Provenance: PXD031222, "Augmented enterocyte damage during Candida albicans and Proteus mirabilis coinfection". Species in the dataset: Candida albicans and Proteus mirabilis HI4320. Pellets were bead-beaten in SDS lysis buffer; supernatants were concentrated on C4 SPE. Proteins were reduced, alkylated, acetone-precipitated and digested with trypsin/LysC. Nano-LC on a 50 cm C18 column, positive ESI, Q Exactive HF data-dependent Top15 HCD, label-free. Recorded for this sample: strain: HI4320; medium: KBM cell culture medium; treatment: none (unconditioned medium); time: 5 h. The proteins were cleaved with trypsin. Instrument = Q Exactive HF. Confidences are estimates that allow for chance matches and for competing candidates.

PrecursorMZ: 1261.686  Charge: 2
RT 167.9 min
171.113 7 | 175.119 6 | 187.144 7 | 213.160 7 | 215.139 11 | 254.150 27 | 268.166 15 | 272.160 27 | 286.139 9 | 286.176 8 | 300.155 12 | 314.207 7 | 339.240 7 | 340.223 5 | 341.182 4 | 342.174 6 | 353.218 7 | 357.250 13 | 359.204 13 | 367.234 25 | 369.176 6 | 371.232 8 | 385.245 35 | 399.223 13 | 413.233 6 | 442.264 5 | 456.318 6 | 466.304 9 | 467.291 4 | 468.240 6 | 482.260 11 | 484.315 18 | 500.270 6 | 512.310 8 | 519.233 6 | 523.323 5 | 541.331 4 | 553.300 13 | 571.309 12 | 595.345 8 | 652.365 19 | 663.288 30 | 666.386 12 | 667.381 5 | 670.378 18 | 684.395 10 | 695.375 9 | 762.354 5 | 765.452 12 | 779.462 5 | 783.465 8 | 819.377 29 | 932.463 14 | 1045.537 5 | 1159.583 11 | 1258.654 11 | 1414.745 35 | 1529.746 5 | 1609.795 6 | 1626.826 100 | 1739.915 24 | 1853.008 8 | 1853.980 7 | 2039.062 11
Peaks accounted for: 175.119 -> y1 +R; 359.204 -> y3 +PS; 519.233 -> y4 +C(cam); 663.288 -> y6 +GS; 762.354 -> y7 +V; 819.377 -> y8 +G; 932.463 -> y9 +I; 1045.537 -> y10 +I; 1159.583 -> y11 +N; 1258.654 -> y12 +V; 1414.745 -> y14 +GV; 1626.826 -> y16 +PD; 1739.915 -> y17 +L; 1853.008 -> y18 +I; 2039.062 -> y20 +GE; 171.113 -> b2 +VA; 272.160 -> b3 +T; 385.245 -> b4 +L; 484.315 -> b5 +V; 541.331 -> b6 +G; 670.378 -> b7 +E; 783.465 -> b8 +I; 342.174 -> y3-17; 1609.795 -> y16-17; 254.150 -> b3-18; 367.234 -> b4-18; 466.304 -> b5-18; 523.323 -> b6-18; 652.365 -> b7-18; 765.452 -> b8-18; 357.250 -> a4; 456.318 -> a5; 187.144 -> internal-TL-28; 213.160 -> internal-LV; 215.139 -> internal-TL; 268.166 -> internal-ATL-18; 286.139 -> internal-VGE; 286.176 -> internal-ATL; 300.155 -> internal-GEI; 314.207 -> internal-TLV; 369.176 -> internal-PDGV; 371.232 -> internal-TLVG; 399.223 -> internal-LVGE
Proposed sequence: VATLVGEILPDGVVNIIGVGSC(cam)PSR
Confidence: 99%
Modifications: carbamidomethylation on C22 | Formula: C110H188N30O35S | Cleavages seen: 19 of 24 | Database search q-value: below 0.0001 | From protein: Cell division protein FtsA (ftsA, B4F107) | Organism: Proteus mirabilis | Precursor neutral mass: 2521.357 Da | Order taken from the database: V1-A2, P10-D11, G12-V13, G20-S21, P23-S24